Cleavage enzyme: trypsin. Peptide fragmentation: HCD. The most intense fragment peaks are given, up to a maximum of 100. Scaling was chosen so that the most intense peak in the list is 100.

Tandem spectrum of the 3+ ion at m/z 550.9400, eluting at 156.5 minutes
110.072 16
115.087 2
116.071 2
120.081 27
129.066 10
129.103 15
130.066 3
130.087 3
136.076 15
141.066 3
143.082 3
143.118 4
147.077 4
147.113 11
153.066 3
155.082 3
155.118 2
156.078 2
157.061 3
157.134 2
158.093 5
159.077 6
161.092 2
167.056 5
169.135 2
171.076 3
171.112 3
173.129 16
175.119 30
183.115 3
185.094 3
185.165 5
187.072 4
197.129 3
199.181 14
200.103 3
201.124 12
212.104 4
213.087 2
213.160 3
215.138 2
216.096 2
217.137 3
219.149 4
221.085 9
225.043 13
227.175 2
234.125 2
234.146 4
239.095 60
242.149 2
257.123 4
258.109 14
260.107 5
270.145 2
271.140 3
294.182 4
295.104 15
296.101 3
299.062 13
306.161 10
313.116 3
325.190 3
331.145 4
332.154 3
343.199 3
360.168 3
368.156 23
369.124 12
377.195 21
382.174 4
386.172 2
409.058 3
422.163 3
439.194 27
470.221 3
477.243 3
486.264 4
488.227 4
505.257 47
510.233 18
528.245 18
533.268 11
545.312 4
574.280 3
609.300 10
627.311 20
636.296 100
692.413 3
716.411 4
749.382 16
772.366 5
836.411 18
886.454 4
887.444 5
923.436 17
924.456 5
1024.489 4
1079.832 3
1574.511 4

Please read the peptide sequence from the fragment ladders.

The neutral mass is 1649.798 Da for the 3+ precursor at m/z 550.9400.

y ladder as read from the C-terminus, with water plus a proton (19.018) as the base:
y1 175.119: +156.101 = R
y2 306.161: +131.042 = M
y3 377.195: +71.034 = A
y4 505.257: +128.062 = Q
y5 636.296: +131.039 = M
y6 749.382: +113.086 = L/I
y7 836.411: +87.029 = S
y8 923.436: +87.025 = S
y9 1024.489: +101.053 = T
MH+ - last y ion: 626.32 = an unread stretch

b series, N-terminal end first, starting from the mass of a proton (1.007):
b2 258.109: +257.102 = possibly A + W, or C(+57.02) + P, or E + Q
b3 386.172: +128.063 = Q
b5 528.245: +142.073 = maybe A + A
b6 627.311: +99.066 = V

Partial sequence: <gap 257.102>Q<gap 142.073>VTSSLMQAMR. Any L could be I.

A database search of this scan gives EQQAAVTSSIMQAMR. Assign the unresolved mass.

257.102: EQ, 257.101 by calculation
142.073: AA, 142.074 by calculation
Peptide mass: 1649.787 Da (calculated).

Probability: 0.99
Peaks accounted for: 115.087: int AA-CO, 143.082: int AA, 143.118: int AV-CO, 158.093: y1-NH3, 171.112: int AV, 173.129: int VT-CO, 175.119: y1, 183.115: int VT-H2O, 200.103: int QA, 201.124: int VT, 242.149: int AAV, 257.123: int QQ, 258.109: b2, 260.107: int MQ, 271.140: int QAA, 306.161: y2, 331.145: int MQA, 343.199: int AAVT, 360.168: y3-NH3, 368.156: b3-H2O, 377.195: y3, 386.172: b3, 439.194: b4-H2O, 488.227: y4-NH3, 505.257: y4, 510.233: b5-H2O, 528.245: b5, 609.300: b6-H2O, 627.311: b6, 636.296: y5, 749.382: y6, 836.411: y7, 923.436: y8, 1024.489: y9